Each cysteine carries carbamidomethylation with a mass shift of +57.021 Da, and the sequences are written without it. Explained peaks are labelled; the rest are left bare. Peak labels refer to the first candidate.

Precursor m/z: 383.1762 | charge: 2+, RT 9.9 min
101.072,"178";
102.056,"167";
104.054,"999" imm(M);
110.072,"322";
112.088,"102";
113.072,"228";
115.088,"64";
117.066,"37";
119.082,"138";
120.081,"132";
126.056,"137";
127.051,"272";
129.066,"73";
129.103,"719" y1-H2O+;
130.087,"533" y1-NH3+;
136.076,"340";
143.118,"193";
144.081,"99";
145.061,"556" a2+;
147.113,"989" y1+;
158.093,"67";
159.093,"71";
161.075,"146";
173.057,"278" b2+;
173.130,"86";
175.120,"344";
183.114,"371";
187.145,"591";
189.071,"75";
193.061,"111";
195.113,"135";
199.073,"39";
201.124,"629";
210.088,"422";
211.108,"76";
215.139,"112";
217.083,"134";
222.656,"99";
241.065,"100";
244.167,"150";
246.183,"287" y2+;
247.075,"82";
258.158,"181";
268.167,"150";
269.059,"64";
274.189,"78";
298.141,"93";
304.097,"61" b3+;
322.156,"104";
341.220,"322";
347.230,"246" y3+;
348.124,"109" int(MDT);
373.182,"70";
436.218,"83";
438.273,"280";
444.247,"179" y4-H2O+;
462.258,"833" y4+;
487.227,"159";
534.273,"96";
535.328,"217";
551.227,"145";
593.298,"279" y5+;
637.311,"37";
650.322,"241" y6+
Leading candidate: DGMDTVK (confidence 0.99)
Chemical formula: C30H52N8O13S | Monoisotopic mass: 764.3375 Da | Explained intensity: 43% | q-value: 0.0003 | Protein: E3 SUMO-protein ligase RanBP2 (RANBP2, P49792) | Location: 3194-3200 | Organism: Homo sapiens | Precursor neutral mass: 764.338 Da

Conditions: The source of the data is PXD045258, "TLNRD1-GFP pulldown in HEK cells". Biological source: Homo sapiens. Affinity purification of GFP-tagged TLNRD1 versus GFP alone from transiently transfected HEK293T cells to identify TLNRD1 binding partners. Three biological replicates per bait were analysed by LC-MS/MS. Sample conditions: strain: HEK293T; material: cell lysate; genotype: transient expression of GFP-TLNRD1; treatment: GFP-TLNRD1 bait; medium: DMEM with 10% fetal bovine serum; extract: GFP-Trap pulldown. Proteins were proteolysed with trypsin. Acquisition details: instrument Orbitrap Fusion Lumos, fragmentation HCD.